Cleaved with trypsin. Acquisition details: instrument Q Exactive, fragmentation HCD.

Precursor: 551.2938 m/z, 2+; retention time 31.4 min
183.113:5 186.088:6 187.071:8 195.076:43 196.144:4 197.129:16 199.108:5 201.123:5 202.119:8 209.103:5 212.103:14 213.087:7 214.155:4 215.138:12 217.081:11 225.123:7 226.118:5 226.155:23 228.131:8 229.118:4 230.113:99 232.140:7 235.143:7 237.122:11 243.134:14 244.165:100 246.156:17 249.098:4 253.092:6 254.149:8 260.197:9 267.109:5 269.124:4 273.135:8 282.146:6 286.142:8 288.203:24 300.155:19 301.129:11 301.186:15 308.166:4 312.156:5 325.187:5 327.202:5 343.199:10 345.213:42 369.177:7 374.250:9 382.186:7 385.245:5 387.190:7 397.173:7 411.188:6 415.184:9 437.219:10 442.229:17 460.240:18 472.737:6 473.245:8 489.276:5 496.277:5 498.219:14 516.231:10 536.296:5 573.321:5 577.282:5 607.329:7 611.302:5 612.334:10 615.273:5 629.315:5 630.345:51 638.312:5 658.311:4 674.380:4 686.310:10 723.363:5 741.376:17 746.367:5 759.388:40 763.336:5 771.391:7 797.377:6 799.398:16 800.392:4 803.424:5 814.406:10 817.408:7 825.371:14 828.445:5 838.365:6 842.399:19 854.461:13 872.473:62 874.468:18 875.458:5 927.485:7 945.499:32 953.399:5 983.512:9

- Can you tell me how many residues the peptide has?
  10 residues in total.

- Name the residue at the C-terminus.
  Lysine, symbol K.

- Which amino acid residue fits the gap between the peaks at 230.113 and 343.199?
  The peaks are 113.086 apart, matching leucine or isoleucine (L/I) with residue mass 113.084.

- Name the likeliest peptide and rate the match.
  * TQLEGIDTPK [firm]

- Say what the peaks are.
  187.071 → int. EG
199.108 → int. TP
201.123 → int. ID-CO
202.119 → a2
212.103 → b2-H2O
213.087 → b2-NH3
215.138 → int. LE-CO
217.081 → int. DT
225.123 → int. LE-H2O
226.155 → y2-H2O
229.118 → int. ID
230.113 → b2
243.134 → int. LE
244.165 → y2
282.146 → int. LEG-H2O
286.142 → int. GID
300.155 → int. LEG
325.187 → b3-H2O
327.202 → y3-H2O
343.199 → b3
345.213 → y3
387.190 → int. GIDT
415.184 → int. EGID
442.229 → y4-H2O
460.240 → y4
573.321 → y5
612.334 → y6-H2O
630.345 → y6
741.376 → y7-H2O
759.388 → y7
854.461 → y8-H2O
872.473 → y8
983.512 → y9-NH3

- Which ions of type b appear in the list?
  b2 and b3.

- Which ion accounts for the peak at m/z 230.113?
  Identity of m/z 230.113: b2 - the first 2 residues (TQ), charge 1+.

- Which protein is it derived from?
  Thioredoxin domain-containing protein (LMXM_36_3090, E9AT87), residues 131 to 140.